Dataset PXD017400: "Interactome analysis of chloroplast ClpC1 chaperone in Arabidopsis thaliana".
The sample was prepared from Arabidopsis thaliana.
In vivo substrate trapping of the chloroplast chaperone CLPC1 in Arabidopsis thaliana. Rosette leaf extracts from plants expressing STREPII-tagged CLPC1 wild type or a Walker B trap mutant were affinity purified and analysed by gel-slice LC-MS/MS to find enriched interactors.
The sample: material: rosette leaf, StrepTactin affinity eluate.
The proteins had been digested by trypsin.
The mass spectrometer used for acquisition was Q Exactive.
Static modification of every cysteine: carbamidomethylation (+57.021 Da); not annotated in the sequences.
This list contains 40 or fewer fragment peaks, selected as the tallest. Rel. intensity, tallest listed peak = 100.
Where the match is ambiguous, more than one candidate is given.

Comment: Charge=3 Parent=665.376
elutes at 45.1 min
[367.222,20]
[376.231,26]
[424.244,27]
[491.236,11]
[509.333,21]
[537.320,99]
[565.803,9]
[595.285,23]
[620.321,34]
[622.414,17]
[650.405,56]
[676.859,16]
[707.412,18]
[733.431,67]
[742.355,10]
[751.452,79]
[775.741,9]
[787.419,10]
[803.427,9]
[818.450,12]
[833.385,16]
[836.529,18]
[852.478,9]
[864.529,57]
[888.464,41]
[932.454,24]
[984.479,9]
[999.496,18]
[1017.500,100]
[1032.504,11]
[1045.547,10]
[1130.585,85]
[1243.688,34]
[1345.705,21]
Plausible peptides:
1. RN[-17.0265]GLLITLLETNHLFEK - doubtful
Annotation: 787.419: y6, 888.464: y7 +T, 1017.500: y8 +E, 1130.585: y9 +L, 565.803: y9++, 1243.688: y10 +L, 537.320: b5, 650.405: b6 +I, 751.452: b7 +T, 376.231: b7++, 864.529: b8 +L, 999.496: y8-H2O, 733.431: b7-H2O, 367.222: b7-H2O++, 622.414: a6